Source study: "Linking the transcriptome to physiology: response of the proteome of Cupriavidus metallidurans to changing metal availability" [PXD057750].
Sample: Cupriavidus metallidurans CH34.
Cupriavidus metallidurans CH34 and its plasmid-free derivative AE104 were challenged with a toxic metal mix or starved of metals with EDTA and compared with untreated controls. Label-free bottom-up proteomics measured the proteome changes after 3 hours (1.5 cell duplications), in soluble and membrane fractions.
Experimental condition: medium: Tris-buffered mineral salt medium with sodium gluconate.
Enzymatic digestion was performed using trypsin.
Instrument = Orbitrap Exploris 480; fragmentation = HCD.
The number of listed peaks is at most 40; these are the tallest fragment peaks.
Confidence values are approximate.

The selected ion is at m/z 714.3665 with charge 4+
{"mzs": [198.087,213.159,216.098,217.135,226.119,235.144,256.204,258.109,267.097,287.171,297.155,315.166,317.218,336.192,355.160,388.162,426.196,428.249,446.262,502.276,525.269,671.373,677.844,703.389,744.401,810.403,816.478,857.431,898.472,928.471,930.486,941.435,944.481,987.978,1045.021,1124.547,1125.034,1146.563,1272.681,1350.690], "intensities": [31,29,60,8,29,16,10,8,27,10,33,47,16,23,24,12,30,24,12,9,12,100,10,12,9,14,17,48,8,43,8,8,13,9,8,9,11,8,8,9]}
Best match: NTVIVMTSNLGSHIIQSMAGEPQEAVK
Assignment confidence: 90%
Formula: C121H204N34O41S2
Calculated mass: 2853.4365 Da
Mass error: +0.2 ppm
Source protein: Chaperone protein ClpB (clpB, Q1LLY8)
Protein positions: 714-740
Species: Cupriavidus metallidurans
Precursor neutral mass: 2853.437 Da
Peak labels:
| m/z | ion |
|---|---|
| 198.09 | b(2)-18 |
| 213.16 | int VI |
| 216.10 | b(2) |
| 226.12 | int PQ |
| 258.11 | int QE |
| 287.17 | a(3) |
| 297.16 | b(3)-18 |
| 315.17 | b(3) |
| 317.22 | y(3) |
| 336.19 | y(6)^2 |
| 355.16 | int EPQ |
| 426.20 | int PQEA |
| 428.25 | b(4) |
| 446.26 | y(4) |
| 525.27 | int PQEAV |
| 671.37 | y(6) |
| 677.84 | b(13)^2 |
| 810.40 | y(15)-18^2 |
| 857.43 | y(8) |
| 898.47 | b(17)^2 |
| 928.47 | y(9) |